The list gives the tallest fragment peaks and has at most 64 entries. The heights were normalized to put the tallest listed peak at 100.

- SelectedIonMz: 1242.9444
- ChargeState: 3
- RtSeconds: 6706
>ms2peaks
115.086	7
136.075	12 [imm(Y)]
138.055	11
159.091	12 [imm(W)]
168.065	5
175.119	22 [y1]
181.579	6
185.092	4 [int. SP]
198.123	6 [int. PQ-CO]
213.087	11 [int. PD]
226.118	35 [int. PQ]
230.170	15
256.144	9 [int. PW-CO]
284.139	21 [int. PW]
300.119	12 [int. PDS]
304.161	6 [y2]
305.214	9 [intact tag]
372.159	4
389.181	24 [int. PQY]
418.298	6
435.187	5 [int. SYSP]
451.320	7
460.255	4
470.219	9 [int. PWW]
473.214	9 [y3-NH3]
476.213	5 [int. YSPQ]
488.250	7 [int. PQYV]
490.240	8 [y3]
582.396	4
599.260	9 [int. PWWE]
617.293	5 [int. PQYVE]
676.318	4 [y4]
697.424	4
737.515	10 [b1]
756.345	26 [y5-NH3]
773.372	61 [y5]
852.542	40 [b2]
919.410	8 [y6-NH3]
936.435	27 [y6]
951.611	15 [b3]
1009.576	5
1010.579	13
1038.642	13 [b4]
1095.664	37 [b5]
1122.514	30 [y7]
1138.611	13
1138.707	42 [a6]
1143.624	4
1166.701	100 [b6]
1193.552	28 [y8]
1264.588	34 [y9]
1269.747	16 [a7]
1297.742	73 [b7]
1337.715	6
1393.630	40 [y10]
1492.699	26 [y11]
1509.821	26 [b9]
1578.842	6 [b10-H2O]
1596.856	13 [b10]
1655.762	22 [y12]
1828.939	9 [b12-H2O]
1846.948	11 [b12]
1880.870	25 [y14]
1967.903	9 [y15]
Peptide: (+304.21)-K(+304.21)DVSGAMPDSYSPQYVEAAWYPWWER - 0.99
PTMs: a TMTpro tag on the N-terminus and a TMTpro tag on K1
Monoisotopic mass: 3725.8110 Da
Matched intensity: 90%
Cleavages seen: 23 of 25
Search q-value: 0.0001
Protein match: Valine--tRNA ligase (Vars1, Q9Z1Q9)
Protein positions: 289-314
Measured neutral mass: 3725.811 Da

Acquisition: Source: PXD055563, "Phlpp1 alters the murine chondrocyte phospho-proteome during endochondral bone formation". Sample origin: Mus musculus. The sample: material: chondrocytes; extract: total protein (unenriched); fraction: 08. The peptides come from proteins digested with trypsin. MS used: Orbitrap Fusion Lumos.